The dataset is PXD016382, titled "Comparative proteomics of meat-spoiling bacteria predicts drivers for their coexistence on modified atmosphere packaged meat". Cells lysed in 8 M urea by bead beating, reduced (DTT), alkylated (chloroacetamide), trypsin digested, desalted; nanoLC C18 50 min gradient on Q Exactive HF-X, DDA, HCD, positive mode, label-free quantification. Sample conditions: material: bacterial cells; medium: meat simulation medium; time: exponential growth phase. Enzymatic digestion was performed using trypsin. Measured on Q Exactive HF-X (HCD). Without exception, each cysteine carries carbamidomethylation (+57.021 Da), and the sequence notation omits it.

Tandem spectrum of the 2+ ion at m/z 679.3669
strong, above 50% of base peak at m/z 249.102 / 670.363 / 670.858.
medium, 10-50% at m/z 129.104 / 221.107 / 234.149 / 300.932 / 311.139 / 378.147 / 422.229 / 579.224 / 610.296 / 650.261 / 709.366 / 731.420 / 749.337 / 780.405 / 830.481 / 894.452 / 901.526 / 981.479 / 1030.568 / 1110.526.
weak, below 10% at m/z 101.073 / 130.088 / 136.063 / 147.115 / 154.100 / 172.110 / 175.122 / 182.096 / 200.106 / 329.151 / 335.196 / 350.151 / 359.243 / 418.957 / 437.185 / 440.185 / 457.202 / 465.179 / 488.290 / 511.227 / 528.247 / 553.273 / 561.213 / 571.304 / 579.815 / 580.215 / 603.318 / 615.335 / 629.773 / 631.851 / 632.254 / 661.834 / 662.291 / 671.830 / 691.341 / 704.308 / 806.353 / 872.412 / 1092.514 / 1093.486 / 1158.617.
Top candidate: QAQEAVKDEAIR
Match confidence: 99%
Other candidates: none in contention
Chemical formula: C56H96N18O21
Monoisotopic mass: 1356.6997 Da
Matched intensity: 49%
Bonds covered: 10 of 11
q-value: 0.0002
Measured neutral mass: 1356.719 Da
Order not fixed by the main ion series: A10-I11
Peak annotations: a_1 (101.073); a_2 (172.110); y_1 (175.122); b_2-H2O (182.096); b_2 (200.106); b_3-NH3 (311.139); int AQE (329.151); y_3 (359.243); b_4-NH3 (440.185); b_4 (457.202); y_4 (488.290); b_5-NH3 (511.227); b_5 (528.247); y_10-NH3++ (571.304); y_10++ (579.815); y_5 (603.318); b_6-NH3 (610.296); y_11++ (615.335); precursor-H2O++ (670.363); precursor-NH3++ (670.858); y_6 (731.420); y_7 (830.481); y_8 (901.526); b_9-H2O (981.479); y_9 (1030.568); y_10 (1158.617)